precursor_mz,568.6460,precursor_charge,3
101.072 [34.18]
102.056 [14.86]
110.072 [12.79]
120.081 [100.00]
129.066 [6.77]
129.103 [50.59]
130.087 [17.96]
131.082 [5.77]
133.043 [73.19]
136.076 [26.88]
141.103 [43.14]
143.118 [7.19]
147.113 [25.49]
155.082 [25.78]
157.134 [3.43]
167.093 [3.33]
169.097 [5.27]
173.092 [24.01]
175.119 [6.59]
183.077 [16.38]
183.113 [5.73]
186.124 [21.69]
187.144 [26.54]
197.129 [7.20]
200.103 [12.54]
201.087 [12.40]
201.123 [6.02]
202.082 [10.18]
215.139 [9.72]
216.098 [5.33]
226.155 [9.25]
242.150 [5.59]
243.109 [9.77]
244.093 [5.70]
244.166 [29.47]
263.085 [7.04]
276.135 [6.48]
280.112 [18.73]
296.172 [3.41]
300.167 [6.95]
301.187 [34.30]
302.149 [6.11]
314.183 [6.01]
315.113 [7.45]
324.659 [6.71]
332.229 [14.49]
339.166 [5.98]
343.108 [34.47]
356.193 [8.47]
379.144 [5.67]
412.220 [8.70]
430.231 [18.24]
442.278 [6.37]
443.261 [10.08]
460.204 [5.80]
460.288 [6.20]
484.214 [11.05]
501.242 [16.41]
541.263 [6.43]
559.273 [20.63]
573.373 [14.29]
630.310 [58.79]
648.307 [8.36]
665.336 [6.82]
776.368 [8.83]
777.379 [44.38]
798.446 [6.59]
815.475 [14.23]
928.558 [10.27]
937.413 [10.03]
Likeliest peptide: (cam)-KNSNFQLNQLQGKK (65%); else K(cam)NSNFQLNQLQGKK (20%)
Fragment matches, taking the likeliest candidate:
| m/z | ion |
|---|---|
| 147.113 | y1 |
| 332.229 | y3 |
| 460.288 | y4 |
| 573.373 | y5 |
| 815.475 | y7 |
| 928.558 | y8 |
| 186.124 | b1 |
| 300.167 | b2 |
| 501.242 | b4 |
| 648.307 | b5 |
| 324.659 | b5++ |
| 776.368 | b6 |
| 129.103 | y1-H2O |
| 130.087 | y1-NH3 |
| 442.278 | y4-H2O |
| 443.261 | y4-NH3 |
| 798.446 | y7-NH3 |
| 484.214 | b4-NH3 |
| 314.183 | internal QGK |
| 356.193 | internal QLN |
| 101.072 | Imm-Q |
| 120.081 | Imm-F |

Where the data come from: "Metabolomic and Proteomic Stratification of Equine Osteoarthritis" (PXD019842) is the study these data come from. organism=Equus caballus. Sample details: material: synovial fluid; extract: native (no depletion). Protease for the digest: trypsin. The mass spectrometer used for acquisition was Q Exactive.